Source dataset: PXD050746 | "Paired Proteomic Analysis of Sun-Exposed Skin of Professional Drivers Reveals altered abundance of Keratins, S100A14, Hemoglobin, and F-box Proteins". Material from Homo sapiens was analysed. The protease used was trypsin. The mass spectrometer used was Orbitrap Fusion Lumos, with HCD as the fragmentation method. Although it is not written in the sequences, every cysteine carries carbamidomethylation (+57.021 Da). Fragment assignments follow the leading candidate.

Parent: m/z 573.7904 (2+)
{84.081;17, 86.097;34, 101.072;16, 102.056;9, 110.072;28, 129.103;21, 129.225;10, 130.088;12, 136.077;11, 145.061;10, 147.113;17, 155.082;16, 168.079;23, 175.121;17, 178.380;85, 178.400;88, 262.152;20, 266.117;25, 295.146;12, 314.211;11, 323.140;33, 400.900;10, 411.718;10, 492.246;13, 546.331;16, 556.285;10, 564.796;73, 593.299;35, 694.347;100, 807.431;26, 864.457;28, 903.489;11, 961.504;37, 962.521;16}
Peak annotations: y1 = 175.121; y2 = 262.152; y4 = 492.246; y5 = 593.299; y6 = 694.347; y7 = 807.431; y8 = 864.457; y9 = 961.504; b2-H2O = 168.079; b3-NH3 = 266.117; b4-NH3 = 323.140; a1 = 101.072; p-H2O(2+) = 564.796; internal-GP = 155.082; imm(L/I) = 86.097; imm(E) = 102.056
Hits:
  QGPGLTTTESR (0.99)
Formula: C46H79N15O19 | Calculated monoisotopic mass: 1145.5677 Da | Precursor mass error: -1.2 ppm | Matched intensity: 56% | Bond coverage: 8 of 10 | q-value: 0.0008 | From protein: Lysosomal alpha-glucosidase (GAA, P10253) | Protein positions: 827-837 | Measured neutral mass: 1145.566 Da | Order not shown by the fragments: Q1-G2, T8-E9